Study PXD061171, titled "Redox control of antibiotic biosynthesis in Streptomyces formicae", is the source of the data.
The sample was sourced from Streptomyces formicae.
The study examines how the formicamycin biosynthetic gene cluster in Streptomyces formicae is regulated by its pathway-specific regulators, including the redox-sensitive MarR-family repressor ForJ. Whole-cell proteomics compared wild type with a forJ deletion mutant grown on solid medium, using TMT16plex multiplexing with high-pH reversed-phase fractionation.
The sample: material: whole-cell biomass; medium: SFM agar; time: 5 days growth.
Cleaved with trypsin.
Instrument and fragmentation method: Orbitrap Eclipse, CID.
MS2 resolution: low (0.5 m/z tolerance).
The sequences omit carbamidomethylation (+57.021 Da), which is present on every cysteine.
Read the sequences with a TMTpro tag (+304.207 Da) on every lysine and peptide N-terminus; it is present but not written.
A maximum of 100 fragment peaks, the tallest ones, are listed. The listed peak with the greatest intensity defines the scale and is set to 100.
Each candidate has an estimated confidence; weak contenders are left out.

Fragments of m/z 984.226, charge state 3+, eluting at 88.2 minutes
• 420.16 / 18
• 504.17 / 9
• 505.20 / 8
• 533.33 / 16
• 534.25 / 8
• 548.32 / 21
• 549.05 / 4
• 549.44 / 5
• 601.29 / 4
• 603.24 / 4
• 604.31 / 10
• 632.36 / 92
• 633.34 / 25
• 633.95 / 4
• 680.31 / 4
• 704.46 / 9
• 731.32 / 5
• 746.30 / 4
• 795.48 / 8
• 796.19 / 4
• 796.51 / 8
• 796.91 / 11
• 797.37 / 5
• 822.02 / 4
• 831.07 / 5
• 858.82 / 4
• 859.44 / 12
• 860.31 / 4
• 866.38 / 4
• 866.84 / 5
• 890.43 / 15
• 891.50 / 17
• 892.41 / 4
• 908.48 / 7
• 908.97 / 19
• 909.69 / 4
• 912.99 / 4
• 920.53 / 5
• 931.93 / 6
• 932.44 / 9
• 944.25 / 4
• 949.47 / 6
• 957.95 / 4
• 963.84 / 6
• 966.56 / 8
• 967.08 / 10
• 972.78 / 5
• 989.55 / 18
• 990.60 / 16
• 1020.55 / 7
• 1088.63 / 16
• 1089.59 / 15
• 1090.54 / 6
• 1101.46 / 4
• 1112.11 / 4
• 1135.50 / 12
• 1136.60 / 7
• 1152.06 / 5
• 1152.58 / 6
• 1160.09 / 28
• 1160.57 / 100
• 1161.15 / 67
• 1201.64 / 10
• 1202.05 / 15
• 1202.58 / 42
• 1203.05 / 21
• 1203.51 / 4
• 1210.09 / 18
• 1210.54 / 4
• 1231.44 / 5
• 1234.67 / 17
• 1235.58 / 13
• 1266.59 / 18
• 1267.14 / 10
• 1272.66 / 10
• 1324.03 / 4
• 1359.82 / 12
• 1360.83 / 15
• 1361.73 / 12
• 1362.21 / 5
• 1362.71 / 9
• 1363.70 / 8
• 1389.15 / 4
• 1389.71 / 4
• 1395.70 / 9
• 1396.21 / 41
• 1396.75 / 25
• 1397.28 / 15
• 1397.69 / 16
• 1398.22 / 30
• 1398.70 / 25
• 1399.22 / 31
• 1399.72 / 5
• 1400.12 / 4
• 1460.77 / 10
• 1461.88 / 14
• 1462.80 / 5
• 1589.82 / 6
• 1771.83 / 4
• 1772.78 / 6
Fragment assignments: 548.32 = y2; 704.46 = y3; 890.43 = y4; 989.55 = y5; 1088.63 = y6; 1201.64 = y7; 1272.66 = y8; 1359.82 = y9; 1460.77 = y10; 859.44 = y12^2; 908.97 = y13^2; 1160.57 = y17^2; 1210.09 = y18^2; 1266.59 = y19^2; 420.16 = b1; 533.33 = b2; 632.36 = b3; 1020.55 = b6; 1135.50 = b7; 1234.67 = b8; 796.91 = b11^2; 932.44 = b14^2; 1202.58 = b18^2; 866.38 = b13-H2O^2; 604.31 = a3; 633.34 = b3 isotope; 1136.60 = b7 isotope; 1235.58 = b8 isotope
First choice: DLVPYQDVQQTSALVVWRPK (prob. 99%)
Modifications: only the fixed ones | Chemical formula: C123[13C]14H218N30[15N]4O37 | Theoretical neutral mass: 2949.6573 Da | Intensity explained: 45% | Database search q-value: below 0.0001 | From protein: HspR, transcriptional repressor of DnaK operon (KY5_4235, A0A291QCR4) | Organism: Streptomyces formicae | Order not shown by the fragments: P4-Q6, P19-K20